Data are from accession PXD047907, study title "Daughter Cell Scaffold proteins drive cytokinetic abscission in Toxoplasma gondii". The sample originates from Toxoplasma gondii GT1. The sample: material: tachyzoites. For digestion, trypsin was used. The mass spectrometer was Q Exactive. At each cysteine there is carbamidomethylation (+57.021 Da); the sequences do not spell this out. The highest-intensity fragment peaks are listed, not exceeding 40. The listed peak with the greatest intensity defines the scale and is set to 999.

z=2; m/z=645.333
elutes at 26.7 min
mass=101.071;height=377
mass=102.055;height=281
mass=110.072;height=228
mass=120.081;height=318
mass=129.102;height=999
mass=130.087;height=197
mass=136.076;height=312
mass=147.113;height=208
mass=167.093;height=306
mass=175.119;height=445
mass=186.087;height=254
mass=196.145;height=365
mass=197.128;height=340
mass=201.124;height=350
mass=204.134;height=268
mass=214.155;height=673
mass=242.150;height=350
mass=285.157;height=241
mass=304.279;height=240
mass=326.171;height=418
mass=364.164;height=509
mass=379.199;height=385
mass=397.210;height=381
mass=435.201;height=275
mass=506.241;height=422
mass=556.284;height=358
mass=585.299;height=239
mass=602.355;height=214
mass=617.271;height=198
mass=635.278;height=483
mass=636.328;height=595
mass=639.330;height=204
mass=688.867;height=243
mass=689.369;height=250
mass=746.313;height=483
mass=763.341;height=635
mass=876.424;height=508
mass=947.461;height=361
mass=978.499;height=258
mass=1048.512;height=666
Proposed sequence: QLTAIQEAACGK (confident)
Modifications: only the fixed ones
Chemical formula: C53H92N16O19S
Share of listed intensity explained: 63%
Cleavages seen: 10 of 11
From protein: Signal peptidase (TGGT1_214090, S7W5I3)
Position in protein: 207-218
Organism: Toxoplasma gondii
Neutral mass: 1288.651 Da
Matched peaks:
mass=101.071;height=377 [a1]
mass=102.055;height=281 [imm(E)]
mass=110.072;height=228 [?]
mass=120.081;height=318 [?]
mass=129.102;height=999 [y1-H2O]
mass=130.087;height=197 [y1-NH3]
mass=136.076;height=312 [?]
mass=147.113;height=208 [y1]
mass=167.093;height=306 [?]
mass=175.119;height=445 [?]
mass=186.087;height=254 [?]
mass=196.145;height=365 [?]
mass=197.128;height=340 [?]
mass=201.124;height=350 [?]
mass=204.134;height=268 [y2]
mass=214.155;height=673 [a2]
mass=242.150;height=350 [b2]
mass=285.157;height=241 [?]
mass=304.279;height=240 [?]
mass=326.171;height=418 [b3-NH3]
mass=364.164;height=509 [y3]
mass=379.199;height=385 [?]
mass=397.210;height=381 [b4-NH3]
mass=435.201;height=275 [y4]
mass=506.241;height=422 [y5]
mass=556.284;height=358 [?]
mass=585.299;height=239 [?]
mass=602.355;height=214 [?]
mass=617.271;height=198 [y6-H2O]
mass=635.278;height=483 [y6]
mass=636.328;height=595 [precursor-H2O^2]
mass=639.330;height=204 [?]
mass=688.867;height=243 [?]
mass=689.369;height=250 [?]
mass=746.313;height=483 [y7-NH3]
mass=763.341;height=635 [y7]
mass=876.424;height=508 [y8]
mass=947.461;height=361 [y9]
mass=978.499;height=258 [?]
mass=1048.512;height=666 [y10]